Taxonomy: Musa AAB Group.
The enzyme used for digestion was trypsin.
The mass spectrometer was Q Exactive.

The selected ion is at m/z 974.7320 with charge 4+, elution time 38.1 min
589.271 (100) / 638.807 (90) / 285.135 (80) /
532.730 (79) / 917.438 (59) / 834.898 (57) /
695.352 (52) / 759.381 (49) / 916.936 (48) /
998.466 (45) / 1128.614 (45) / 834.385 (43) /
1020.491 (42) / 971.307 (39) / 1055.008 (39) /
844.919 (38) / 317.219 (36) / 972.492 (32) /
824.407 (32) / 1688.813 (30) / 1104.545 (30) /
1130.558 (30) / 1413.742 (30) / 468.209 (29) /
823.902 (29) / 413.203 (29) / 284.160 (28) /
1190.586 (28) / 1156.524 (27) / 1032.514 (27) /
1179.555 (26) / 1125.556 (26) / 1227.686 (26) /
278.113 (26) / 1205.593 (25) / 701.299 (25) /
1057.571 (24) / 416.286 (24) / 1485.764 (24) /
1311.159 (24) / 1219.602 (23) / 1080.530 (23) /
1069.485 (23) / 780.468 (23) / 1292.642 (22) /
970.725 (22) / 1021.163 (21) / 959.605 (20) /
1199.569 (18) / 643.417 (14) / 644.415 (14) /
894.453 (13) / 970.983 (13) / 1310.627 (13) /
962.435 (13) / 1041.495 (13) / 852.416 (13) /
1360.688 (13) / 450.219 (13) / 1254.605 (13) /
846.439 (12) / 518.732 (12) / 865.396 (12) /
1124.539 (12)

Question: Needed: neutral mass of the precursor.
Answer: 3894.899 Da, which is the difference m/z − 1.00728 multiplied by 4.

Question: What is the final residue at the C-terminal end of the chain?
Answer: Lysine (K)

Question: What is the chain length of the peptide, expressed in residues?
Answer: It contains 38 residues.

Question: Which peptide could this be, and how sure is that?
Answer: HFGGSGGTPHEIVLQEGEYLVGM[+15.9949]AGEVANYHGAVVLGK - 0.99

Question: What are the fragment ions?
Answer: y3 = 317.219, y4 = 416.286, y7 = 643.417, y8 = 780.468, y10 = 1057.571, y11 = 1128.614, y12 = 1227.686, y14 = 1413.742, y17 = 1688.813, y17^2+ = 844.919, y18^2+ = 894.453, y20^2+ = 1032.514, y22^2+ = 1125.556, b2 = 285.135, b8 = 701.299, b10^2+ = 468.209, b11^2+ = 532.730, b12^2+ = 589.271, b13^2+ = 638.807, b14^2+ = 695.352, b15^2+ = 759.381, b16^2+ = 823.902, b17^2+ = 852.416, b18^2+ = 916.936, b19^2+ = 998.466, b20^2+ = 1055.008, b21^2+ = 1104.545, b22-NH3^2+ = 1124.539, internal NY = 278.113, b16^2+ 13C = 824.407, b18^2+ 13C = 917.438